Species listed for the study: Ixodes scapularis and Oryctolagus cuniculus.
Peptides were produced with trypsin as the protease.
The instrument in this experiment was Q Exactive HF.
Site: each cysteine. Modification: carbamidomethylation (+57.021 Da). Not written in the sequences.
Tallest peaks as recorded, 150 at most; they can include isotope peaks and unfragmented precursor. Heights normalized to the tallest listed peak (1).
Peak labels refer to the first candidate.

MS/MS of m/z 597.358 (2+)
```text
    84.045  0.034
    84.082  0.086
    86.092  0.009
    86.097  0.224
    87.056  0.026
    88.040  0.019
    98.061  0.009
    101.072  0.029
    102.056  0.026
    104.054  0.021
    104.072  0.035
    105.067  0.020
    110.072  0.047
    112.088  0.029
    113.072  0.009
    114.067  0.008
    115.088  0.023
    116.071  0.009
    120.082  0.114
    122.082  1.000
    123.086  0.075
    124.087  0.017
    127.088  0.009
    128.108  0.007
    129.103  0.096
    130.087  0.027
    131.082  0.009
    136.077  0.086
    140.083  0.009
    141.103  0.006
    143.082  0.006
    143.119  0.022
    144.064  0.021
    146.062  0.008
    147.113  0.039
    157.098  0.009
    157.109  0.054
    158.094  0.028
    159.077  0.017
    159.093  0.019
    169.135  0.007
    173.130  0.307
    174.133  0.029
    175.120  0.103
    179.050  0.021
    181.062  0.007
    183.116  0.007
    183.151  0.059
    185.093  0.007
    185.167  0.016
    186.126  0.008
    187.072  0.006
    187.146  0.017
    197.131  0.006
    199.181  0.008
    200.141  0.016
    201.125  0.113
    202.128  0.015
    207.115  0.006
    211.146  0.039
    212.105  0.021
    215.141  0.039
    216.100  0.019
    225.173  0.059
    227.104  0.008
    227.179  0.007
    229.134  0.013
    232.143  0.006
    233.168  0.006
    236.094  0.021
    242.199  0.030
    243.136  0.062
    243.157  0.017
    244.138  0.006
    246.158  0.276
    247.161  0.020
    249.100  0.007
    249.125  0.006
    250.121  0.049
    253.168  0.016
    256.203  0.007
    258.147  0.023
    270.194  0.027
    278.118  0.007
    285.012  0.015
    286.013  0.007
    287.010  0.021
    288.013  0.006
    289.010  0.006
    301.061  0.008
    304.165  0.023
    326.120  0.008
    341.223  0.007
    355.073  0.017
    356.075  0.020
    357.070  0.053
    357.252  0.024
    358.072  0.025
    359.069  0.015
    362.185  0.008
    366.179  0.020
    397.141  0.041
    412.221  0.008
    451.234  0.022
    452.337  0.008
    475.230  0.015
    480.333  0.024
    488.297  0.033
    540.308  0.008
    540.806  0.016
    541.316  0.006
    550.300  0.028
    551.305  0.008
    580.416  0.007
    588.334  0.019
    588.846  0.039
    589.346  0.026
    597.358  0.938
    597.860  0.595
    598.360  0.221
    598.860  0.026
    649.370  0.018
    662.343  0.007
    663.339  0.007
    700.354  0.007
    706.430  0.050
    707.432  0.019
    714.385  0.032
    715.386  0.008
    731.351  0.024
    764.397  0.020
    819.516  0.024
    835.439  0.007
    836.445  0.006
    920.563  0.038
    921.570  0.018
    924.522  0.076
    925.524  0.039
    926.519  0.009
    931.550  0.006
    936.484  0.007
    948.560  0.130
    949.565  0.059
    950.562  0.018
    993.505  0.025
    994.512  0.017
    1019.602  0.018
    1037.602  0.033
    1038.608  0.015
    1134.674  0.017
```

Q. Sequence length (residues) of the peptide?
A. 10 residues long.

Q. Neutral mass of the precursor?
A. Taking the proton mass 1.00728 off the m/z and then multiplying by 2 gives 1192.701 Da.

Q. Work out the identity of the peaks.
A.
175.120 y1 +R
246.158 y2 +A
714.385 y6
924.522 y8 +PL
1037.602 y9 +I
270.194 b2 +RI
480.333 b4 +PL
706.430 b6 +PE
819.516 b7 +L
948.560 b8 +E
1019.602 b9 +A
157.109 y1-H2O
158.094 y1-NH3
229.134 y2-NH3
253.168 b2-NH3
242.199 a2
452.337 a4
920.563 a8
588.846 precursor-NH3^2
597.358 precursor^2
84.045 immonium E-H2O
86.097 immonium L/I
102.056 immonium E
112.088 immonium R-NH3
247.161 y2+i
589.346 precursor-NH3^2+i
597.860 precursor^2+i
598.360 precursor^2+2i
598.860 precursor^2+3i
707.432 b6+i
715.386 y6+i
921.570 a8+i
925.524 y8+i
926.519 y8+2i
949.565 b8+i
950.562 b8+2i
1038.608 y9+i

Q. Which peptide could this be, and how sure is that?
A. RIPLPELEAR
Probability correct: 99%

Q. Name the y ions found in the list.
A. y1, y2, y6, y8 and y9.

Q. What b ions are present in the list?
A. b2, b4, b6, b7, b8 and b9.

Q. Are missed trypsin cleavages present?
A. 1 (after R1).